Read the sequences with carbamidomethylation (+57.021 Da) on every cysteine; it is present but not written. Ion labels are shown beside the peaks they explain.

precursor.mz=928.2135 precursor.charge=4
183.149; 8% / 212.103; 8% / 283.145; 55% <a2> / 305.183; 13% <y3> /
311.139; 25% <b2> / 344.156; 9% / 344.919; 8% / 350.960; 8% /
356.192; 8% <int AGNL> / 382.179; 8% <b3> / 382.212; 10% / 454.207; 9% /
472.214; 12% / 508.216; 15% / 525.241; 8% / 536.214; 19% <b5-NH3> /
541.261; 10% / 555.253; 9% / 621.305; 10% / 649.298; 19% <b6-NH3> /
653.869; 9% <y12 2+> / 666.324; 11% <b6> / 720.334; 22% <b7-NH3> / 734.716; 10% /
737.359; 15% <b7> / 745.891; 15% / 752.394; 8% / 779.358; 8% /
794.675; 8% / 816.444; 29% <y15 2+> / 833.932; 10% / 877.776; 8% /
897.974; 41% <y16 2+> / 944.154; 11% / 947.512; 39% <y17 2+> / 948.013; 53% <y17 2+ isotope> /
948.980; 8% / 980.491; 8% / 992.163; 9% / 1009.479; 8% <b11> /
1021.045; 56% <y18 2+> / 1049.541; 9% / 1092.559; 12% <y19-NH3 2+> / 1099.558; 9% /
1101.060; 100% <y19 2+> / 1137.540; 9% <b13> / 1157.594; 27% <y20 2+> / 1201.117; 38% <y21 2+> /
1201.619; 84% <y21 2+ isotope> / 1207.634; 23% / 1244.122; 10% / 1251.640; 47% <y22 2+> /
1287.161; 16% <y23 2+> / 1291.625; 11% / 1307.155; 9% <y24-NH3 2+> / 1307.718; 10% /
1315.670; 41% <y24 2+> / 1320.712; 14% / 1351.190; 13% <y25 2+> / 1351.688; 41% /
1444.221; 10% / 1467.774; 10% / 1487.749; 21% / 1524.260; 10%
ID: YFAGNLASGGAAGATSLCFVYPLDFARTRLAADTGK, probability 90%
PTMs: only the fixed ones
Molecular formula: C166H253N45O50S
Theoretical neutral mass: 3708.8359 Da
Explained intensity: 67%
Protein match: ADP,ATP carrier protein (sesB, Q26365)
Residues: 127-162
Precursor neutral mass: 3708.825 Da

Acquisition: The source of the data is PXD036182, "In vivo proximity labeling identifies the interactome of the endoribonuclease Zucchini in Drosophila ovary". The material is from Drosophila melanogaster. Recorded for this sample: material: ovary; extract: streptavidin-enriched biotinylated peptides. The protease here was trypsin. Fragmentation by HCD; spectra measured on Orbitrap Eclipse.